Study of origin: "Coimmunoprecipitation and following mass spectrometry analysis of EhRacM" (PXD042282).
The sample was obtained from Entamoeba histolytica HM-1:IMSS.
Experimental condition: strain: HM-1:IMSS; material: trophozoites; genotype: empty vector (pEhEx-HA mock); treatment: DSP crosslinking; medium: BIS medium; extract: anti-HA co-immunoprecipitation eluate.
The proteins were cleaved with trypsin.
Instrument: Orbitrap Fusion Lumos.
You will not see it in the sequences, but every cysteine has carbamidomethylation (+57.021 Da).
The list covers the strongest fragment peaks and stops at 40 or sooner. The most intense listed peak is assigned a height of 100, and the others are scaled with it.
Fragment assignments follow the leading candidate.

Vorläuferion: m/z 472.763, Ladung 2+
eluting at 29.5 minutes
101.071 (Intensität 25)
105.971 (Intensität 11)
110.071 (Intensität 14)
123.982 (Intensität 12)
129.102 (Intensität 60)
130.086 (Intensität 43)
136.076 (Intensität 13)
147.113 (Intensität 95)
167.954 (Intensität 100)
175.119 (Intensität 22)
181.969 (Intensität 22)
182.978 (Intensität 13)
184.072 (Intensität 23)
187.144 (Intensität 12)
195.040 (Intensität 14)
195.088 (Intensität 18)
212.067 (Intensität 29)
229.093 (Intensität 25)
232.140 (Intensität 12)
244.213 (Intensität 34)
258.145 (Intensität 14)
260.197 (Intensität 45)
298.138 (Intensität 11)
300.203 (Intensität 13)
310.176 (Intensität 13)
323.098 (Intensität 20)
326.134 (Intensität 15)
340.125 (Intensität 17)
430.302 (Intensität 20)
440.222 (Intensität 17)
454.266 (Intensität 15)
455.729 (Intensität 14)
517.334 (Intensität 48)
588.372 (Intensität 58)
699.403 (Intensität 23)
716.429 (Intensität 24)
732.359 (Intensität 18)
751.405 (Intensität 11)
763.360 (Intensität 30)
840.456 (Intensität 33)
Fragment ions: 101.07 (imm(Q)) | 129.10 (y1-H2O) | 130.09 (y1-NH3) | 147.11 (y1) | 212.07 (b2-NH3) | 229.09 (b2) | 258.15 (SGI internal) | 260.20 (y2) | 340.13 (b3-NH3) | 430.30 (y4) | 517.33 (y5) | 588.37 (y6) | 699.40 (y7-NH3) | 716.43 (y7)
ID: NNQASGIIK
Probability correct: 0.99
Elemental formula: C39H69N13O14 | Matched intensity: 50% | Backbone bonds with an ion: 6 of 8 | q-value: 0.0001 | Source protein: Rap-GAP domain-containing protein (EHI_138990, B1N3Q0) | Location: 1038-1046 | Species: Entamoeba histolytica | Measured neutral mass: 943.511 Da